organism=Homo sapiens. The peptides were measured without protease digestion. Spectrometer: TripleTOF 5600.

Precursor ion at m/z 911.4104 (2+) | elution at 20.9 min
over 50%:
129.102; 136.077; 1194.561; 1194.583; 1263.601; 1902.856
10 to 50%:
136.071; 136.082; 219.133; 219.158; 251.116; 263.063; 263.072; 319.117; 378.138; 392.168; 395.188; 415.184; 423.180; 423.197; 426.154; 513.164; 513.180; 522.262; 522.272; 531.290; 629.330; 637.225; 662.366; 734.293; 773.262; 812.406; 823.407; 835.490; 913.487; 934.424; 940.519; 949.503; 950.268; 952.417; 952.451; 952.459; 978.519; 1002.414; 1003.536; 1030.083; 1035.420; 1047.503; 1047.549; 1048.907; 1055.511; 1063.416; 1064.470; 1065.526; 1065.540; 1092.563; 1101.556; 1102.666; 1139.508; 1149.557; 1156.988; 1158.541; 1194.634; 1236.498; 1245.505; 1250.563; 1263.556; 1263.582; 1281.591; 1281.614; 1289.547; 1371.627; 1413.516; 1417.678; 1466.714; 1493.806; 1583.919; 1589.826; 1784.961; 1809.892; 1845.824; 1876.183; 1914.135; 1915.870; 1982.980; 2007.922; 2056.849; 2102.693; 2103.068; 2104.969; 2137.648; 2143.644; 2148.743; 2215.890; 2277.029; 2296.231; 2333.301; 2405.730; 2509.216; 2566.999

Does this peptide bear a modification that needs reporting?
Reportable modification: yes; oxidation on M14.

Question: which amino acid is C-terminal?
Proline, symbol P.

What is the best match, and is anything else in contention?
HDGIVTAEELESYM[+15.9949]DP
Certainty: 98%

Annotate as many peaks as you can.
136.08 imm(Y), 378.14 y3, 423.20 b4, 522.27 b5, 823.41 b8, 934.42 b9-H2O, 952.45 b9, 1047.50 b10-H2O, 1065.53 b10, 1194.56 b11, 1263.58 b12-H2O, 1281.59 b12

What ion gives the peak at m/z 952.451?
mz=952.451; ion=b9; description=the first 9 residues (HDGIVTAEE), charge 1+

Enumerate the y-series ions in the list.
y3.

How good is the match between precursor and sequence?
The theoretical value, m/z 911.3960, yields a relative error of +15.8 ppm.